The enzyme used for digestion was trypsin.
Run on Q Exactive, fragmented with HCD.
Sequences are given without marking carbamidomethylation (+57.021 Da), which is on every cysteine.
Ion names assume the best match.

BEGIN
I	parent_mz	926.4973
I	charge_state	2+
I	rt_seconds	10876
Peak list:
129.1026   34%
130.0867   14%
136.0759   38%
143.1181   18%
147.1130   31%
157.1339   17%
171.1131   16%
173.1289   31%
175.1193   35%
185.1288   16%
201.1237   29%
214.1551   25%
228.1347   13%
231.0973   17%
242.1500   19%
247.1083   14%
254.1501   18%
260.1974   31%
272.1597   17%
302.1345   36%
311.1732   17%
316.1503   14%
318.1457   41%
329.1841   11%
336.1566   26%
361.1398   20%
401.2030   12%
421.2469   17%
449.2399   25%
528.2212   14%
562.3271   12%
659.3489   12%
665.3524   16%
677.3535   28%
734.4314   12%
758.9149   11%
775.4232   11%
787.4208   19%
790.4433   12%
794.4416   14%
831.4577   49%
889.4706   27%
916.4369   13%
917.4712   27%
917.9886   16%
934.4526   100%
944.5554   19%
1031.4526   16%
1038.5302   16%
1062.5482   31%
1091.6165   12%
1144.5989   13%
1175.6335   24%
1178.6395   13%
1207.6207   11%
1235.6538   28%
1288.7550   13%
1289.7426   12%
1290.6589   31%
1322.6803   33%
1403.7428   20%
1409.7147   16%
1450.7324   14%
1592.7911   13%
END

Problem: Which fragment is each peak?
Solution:
- y1 +K, 147.1130
- y2 +I, 260.1974
- y5 +EFE, 665.3524
- y8 +PGD, 934.4526
- y9 +K, 1062.5482
- y10 +L, 1175.6335
- y11 +D, 1290.6589
- y12 +L, 1403.7428
- y13^2 +L, 758.9149
- y14^2 +A, 794.4416
- b3 +YTA, 336.1566
- b4 +L, 449.2399
- b5 +L, 562.3271
- b6 +D, 677.3535
- b7 +L, 790.4433
- b14, 1592.7911
- y1-H2O, 129.1026
- y1-NH3, 130.0867
- y8-H2O, 916.4369
- b2-H2O, 247.1083
- b3-H2O, 318.1457
- a4, 421.2469
- int AL-CO, 157.1339
- int AL, 185.1288
- Y immonium, 136.0759

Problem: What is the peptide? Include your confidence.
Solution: YTALLDLKPGDEFEIK
ID confidence: 99%

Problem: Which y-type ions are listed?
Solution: y1, y2, y5, y8, y9, y10, y11, y12, y13 and y14.

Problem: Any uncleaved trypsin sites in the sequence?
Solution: No.

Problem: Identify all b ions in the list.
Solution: b3, b4, b5, b6, b7 and b14.

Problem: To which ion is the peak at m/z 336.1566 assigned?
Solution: The ion b3 gives the peak at m/z 336.1566; it corresponds to the first 3 residues (YTA), charge 1+.